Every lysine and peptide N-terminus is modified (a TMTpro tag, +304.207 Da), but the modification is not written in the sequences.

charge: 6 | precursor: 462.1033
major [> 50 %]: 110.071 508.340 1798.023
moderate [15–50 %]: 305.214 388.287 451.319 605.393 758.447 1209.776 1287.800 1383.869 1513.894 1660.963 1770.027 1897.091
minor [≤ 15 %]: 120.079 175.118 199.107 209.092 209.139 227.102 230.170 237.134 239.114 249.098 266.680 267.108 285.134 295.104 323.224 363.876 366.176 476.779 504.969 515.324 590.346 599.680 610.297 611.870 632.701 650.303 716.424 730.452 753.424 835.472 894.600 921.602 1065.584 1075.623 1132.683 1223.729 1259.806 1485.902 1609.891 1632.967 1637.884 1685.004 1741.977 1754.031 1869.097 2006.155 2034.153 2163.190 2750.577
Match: RAPEPKPEFHVHEPGK (99%)
Chemical formula: C108[13C]21H202N28[15N]6O32 | Explained intensity: 77% | Cleavages seen: 11 of 15 | Protein: Titin (Ttn, A2ASS6) | Protein positions: 1947-1962
Interpreted peaks: y1 = 451.319; y2 = 508.340; y3 = 605.393; b2++ = 266.680; b4 = 758.447; b6 = 1287.800; b8 = 1513.894; b9 = 1660.963; b10 = 1798.023; b11 = 1897.091; b12 = 2034.153; b13 = 2163.190; y4-H2O = 716.424; y6-H2O++ = 476.779; b2-NH3 = 515.324; a4 = 730.452; a6 = 1259.806; a8 = 1485.902; a9 = 1632.967; a10 = 1770.027; a11 = 1869.097; a12 = 2006.155; PE-CO internal = 199.107; PE-H2O internal = 209.092; HV-CO internal = 209.139; PE internal = 227.102; HV internal = 237.134; HE-CO internal = 239.114; HE-H2O internal = 249.098; HE internal = 267.108; FH internal = 285.134; VHE internal = 366.176; PEFHV internal = 610.297; H immonium = 110.071; F immonium = 120.079; whole tag = 305.214

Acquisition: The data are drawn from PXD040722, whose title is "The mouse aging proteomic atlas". Species sampled: Mus musculus. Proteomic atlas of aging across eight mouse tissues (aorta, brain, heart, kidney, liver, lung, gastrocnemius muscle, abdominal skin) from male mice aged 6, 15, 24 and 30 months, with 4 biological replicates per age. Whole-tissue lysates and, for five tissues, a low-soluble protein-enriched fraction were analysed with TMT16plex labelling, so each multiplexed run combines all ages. Conditions of this sample: strain: C57BL/6J; genotype: wild type; mixed in run: ages 6, 15, 24 and 30 months. Enzyme used for proteolysis: trypsin. For these measurements the instrument was Orbitrap Fusion Lumos.